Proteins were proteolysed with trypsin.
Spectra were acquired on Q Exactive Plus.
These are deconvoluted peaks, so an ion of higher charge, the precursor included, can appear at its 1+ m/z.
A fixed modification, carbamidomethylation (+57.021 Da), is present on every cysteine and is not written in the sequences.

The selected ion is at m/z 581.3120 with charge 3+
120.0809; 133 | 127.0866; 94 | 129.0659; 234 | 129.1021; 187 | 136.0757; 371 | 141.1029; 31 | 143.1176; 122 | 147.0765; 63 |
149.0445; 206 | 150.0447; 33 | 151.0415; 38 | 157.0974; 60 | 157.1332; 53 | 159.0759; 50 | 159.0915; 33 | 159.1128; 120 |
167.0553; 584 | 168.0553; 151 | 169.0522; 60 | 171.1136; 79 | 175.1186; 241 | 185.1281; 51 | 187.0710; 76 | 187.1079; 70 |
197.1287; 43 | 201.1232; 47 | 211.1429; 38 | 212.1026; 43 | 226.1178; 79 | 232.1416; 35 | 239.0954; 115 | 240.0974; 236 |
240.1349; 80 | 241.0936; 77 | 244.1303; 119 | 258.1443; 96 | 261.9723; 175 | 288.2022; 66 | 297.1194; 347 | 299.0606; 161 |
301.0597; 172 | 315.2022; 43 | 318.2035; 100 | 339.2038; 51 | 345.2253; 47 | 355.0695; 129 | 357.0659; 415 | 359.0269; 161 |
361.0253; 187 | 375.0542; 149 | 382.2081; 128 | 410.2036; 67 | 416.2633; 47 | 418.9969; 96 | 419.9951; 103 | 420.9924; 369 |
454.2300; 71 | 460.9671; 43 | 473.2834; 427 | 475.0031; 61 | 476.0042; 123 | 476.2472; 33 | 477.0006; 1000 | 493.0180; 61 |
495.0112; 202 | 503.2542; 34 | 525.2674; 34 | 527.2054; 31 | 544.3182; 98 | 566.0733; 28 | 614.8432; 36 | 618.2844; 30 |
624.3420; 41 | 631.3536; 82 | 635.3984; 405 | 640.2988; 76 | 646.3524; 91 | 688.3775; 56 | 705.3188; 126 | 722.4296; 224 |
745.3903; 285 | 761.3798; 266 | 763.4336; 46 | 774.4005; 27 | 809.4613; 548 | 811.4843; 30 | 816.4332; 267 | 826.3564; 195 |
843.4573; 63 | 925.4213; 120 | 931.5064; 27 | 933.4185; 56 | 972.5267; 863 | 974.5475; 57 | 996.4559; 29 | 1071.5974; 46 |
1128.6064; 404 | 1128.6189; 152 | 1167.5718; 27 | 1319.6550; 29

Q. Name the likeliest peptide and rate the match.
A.
  EQGLSVGVYSSPHLLR (confidence 0.99)

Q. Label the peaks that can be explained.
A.
- y1, 175.1186
- y2, 288.2022
- y5, 635.3984
- y5(2+), 318.2035
- y6, 722.4296
- y7, 809.4613
- y8, 972.5267
- y9, 1071.5974
- y10, 1128.6189
- b2-H2O, 240.0974
- b3-H2O, 297.1194
- b4-H2O, 410.2036
- int(SVG-H2O), 226.1178
- int(GLS-H2O), 240.1349
- int(SVG), 244.1303
- int(GLS), 258.1443
- imm(Y), 136.0757

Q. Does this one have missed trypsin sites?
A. No missed cleavages.